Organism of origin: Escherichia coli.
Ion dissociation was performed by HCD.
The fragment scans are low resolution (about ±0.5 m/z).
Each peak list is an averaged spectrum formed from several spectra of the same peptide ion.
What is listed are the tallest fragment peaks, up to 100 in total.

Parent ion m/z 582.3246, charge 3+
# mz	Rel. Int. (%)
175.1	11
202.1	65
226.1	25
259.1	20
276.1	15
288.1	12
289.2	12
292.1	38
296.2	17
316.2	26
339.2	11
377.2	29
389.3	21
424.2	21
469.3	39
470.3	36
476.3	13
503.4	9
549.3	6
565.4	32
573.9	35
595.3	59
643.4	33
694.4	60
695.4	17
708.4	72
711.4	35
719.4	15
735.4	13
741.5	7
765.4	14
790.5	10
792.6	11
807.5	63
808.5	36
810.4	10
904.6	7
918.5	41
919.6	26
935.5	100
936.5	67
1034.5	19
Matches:
1) QLAGVNQVQVLFATEK (firm)
PTMs: none
Monoisotopic mass: 1743.9519 Da
From protein: Zinc/cadmium/lead-transporting P-type ATPase (zntA, P37617)
Residues: 72-87
Order not fixed by the main ion series: Q1-V5, N6-Q7, F12-A13, E15-K16
Peak identities:
276.1 y2
377.2 y3
595.3 y5
708.4 y6
807.5 y7
935.5 y8
1034.5 y9
469.3 b5
711.4 b7
810.4 b8
735.4 b14(2+)
259.1 y2-NH3
790.5 y7-NH3
296.2 b3-NH3
808.5 y7 13C
936.5 y8 13C